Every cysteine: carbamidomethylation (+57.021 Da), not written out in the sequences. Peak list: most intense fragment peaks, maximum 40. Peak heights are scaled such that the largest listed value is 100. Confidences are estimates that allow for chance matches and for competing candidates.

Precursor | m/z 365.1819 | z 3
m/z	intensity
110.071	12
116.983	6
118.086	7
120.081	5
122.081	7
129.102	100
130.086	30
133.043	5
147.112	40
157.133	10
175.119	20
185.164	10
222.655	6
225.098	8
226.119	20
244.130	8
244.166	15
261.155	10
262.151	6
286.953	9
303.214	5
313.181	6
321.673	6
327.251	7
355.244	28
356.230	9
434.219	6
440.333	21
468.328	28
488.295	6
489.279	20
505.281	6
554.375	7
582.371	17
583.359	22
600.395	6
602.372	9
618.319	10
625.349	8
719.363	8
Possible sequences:
- LCTTEADRK (99%)
Formula: C43H76N14O17S
Error: +0.5 ppm
Explained intensity: 38%
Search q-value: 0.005
Observed mass: 1092.524 Da
Residues whose order the peaks leave open: L1-T3, A6-D7
Assigned peaks:
mz,ion
147.112,y1
303.214,y2
489.279,y4
618.319,y5
719.363,y6
129.102,y1-H2O
130.086,y1-NH3
133.043,immonium C(cam)

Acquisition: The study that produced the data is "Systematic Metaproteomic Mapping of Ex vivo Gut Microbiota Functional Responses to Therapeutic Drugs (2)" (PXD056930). Sample details: organism: human gut metagenome; material: feces (ex vivo cultured gut microbiota). Enzyme used for proteolysis: trypsin. Acquisition details: instrument Orbitrap Exploris 480, fragmentation HCD.